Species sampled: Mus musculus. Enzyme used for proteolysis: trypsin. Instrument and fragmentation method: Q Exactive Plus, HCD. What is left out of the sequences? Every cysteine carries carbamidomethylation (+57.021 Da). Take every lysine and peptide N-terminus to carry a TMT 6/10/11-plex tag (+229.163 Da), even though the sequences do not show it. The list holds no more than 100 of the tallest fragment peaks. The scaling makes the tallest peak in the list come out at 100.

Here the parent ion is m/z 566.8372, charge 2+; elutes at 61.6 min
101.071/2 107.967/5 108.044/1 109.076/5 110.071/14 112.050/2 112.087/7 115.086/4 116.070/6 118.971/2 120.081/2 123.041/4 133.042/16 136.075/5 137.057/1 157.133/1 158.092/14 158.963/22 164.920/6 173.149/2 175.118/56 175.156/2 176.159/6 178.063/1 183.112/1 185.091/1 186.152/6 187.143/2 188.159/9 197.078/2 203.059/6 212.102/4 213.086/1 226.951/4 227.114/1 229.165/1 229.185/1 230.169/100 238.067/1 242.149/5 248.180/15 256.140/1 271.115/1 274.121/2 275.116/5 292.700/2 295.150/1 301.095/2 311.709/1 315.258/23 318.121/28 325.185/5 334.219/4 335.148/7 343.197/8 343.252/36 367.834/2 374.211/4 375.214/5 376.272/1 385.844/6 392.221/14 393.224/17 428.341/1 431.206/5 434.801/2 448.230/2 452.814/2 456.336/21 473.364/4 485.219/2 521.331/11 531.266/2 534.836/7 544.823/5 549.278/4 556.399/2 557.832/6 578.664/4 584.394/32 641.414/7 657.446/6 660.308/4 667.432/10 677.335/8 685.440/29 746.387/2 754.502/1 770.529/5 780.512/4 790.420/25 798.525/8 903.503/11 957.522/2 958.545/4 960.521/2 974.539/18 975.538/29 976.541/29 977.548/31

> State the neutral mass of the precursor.
From (m/z − 1.00728) × 2 we get 1131.660 Da.

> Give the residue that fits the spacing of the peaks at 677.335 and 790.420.
The gap equals 113.085 and corresponds to leucine or isoleucine (L/I), which has a residue mass of 113.084.

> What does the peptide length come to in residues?
Peptide length = 7 residues.

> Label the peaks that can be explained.
* 230.17 = intact tag
* 175.12 = y1
* 343.25 = b1
* 584.39 = b3
* 685.44 = b4
* 318.12 = y2-17
* 790.42 = y6
* 315.26 = a1
* 456.34 = b2
* 133.04 = imm. C(cam)
* 158.09 = y1-17
* 667.43 = b4-18
* 677.34 = y5
* 343.20 = int LQT
* 798.53 = b5
* 335.15 = y2
* 112.09 = imm. R-17
* 657.45 = a4
* 557.83 = parent-18(2+)
* 431.21 = y3-17
* 770.53 = a5
* 325.19 = int LQT-18
* 780.51 = b5-18
* 958.55 = b6
* 549.28 = y4
* 660.31 = y5-17
* 531.27 = y4-18
* 556.40 = a3
* 101.07 = imm. Q
* 448.23 = y3
* 428.34 = a2

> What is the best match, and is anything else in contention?
ILQTLCR (99%)

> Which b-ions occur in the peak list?
b1, b2, b3, b4, b5 and b6.

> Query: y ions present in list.
y1, y2, y3, y4, y5 and y6.

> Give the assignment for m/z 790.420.
Assignment for m/z 790.420: y6, i.e. the last 6 residues (LQTLCR), charge 1+.

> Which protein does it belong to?
Nuclear valosin-containing protein-like (Nvl, Q9DBY8), residues 442 to 448.